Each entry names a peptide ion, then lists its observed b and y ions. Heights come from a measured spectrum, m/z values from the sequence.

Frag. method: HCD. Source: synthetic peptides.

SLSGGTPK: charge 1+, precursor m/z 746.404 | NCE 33
<peaks>
147.113 / 90 = y1
201.123 / 70 = b2
244.166 / 999 = y2
288.155 / 40 = b3
345.213 / 100 = y3
402.198 / 30 = b5
402.235 / 20 = y4
459.256 / 80 = y5
503.246 / 90 = b6
546.288 / 190 = y6
600.299 / 10 = b7
659.372 / 20 = y7
</peaks>

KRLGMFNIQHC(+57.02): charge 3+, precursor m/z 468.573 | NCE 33
<peaks>
179.048 / 999 = y1
228.158 / 30 = b4++
279.129 / 50 = y4++
285.203 / 30 = b2
293.678 / 70 = b5++
316.107 / 769 = y2
367.213 / 70 = b6++
409.684 / 10 = y6++
424.234 / 100 = b7++
444.166 / 150 = y3
455.309 / 60 = b4
480.776 / 40 = b8++
544.805 / 10 = b9++
557.250 / 150 = y4
586.349 / 150 = b5
613.335 / 20 = b10++
671.293 / 150 = y5
733.418 / 70 = b6
818.361 / 30 = y6
847.461 / 80 = b7
960.545 / 10 = b8
1088.603 / 10 = b9
</peaks>

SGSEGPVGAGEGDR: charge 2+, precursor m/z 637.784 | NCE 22
<peaks>
145.061 / 30 = b2
175.119 / 70 = y1
232.093 / 130 = b3
290.146 / 30 = y2
347.167 / 160 = y3
361.135 / 370 = b4
418.157 / 250 = b5
429.209 / 210 = y9++
457.720 / 260 = y10++
476.210 / 60 = y4
515.210 / 30 = b6
522.241 / 290 = y11++
533.231 / 500 = y5
565.757 / 390 = y12++
594.268 / 70 = y13++
604.269 / 190 = y6
614.278 / 470 = b7
661.290 / 999 = y7
671.299 / 70 = b8
742.337 / 160 = b9
760.358 / 40 = y8
799.358 / 20 = b10
857.411 / 460 = y9
914.433 / 450 = y10
928.401 / 50 = b11
1043.475 / 40 = y11
1100.449 / 20 = b13
</peaks>

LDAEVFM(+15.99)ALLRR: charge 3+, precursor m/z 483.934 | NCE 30
<peaks>
175.119 / 90 = y1
229.118 / 360 = b2
300.155 / 80 = b3
388.234 / 20 = y6++
461.768 / 150 = y7++
511.302 / 310 = y8++
575.824 / 250 = y9++
611.342 / 999 = y10++
668.856 / 999 = y11++
</peaks>